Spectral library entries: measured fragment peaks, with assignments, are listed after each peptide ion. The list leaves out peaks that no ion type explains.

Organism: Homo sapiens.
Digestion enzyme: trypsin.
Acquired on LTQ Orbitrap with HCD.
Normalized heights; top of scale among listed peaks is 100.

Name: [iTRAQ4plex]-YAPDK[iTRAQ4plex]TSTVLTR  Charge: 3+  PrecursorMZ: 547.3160
1) 136.076/10 = imm Y
2) 145.108/21 = whole tag
3) 158.092/8 = y1-NH3
4) 175.119/11 = y1
5) 432.251/7 = b5^2
6) 525.327/100 = y8^2
7) 541.308/7 = prec-H2O^3
8) 541.644/9 = prec-NH3^3
9) 589.376/22 = y5
10) 591.293/26 = b4
11) 631.366/43 = y10^2
12) 666.885/27 = y11^2
13) 676.398/9 = y6
14) 777.446/6 = y7
Confidence: near certain, 99%

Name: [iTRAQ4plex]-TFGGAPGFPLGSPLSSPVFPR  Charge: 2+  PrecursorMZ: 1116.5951
1) 120.080/20 = imm F
2) 155.081/8 = int PG
3) 175.119/18 = y1
4) 218.165/18 = a1
5) 246.160/10 = b1
6) 272.171/8 = y2
7) 419.241/11 = y3
8) 450.249/20 = b3
9) 479.276/12 = a4
10) 507.272/100 = b4
11) 550.314/28 = a5
12) 578.309/56 = b5
13) 615.360/16 = y5
14) 702.397/7 = y6
15) 732.384/7 = b7
16) 879.457/7 = b8
Confidence: near certain, 99%

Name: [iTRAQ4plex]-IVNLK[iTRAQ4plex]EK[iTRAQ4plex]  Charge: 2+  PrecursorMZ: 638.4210
1) 145.109/97 = whole tag
2) 230.198/14 = a1
3) 258.193/24 = b1
4) 291.214/100 = y1
5) 402.247/44 = y2-H2O
6) 403.273/83 = y4^2
7) 420.256/47 = y2
8) 460.294/21 = y5^2
9) 460.791/22 = y5^2 isotope
10) 471.304/47 = b3
11) 509.828/11 = y6^2
12) 584.390/13 = b4
13) 629.417/11 = prec-H2O^2
14) 629.909/35 = prec-NH3^2
15) 692.454/57 = y3
16) 805.538/44 = y4
17) 919.581/16 = y5
18) 1018.643/12 = y6
Confidence: near certain, 99%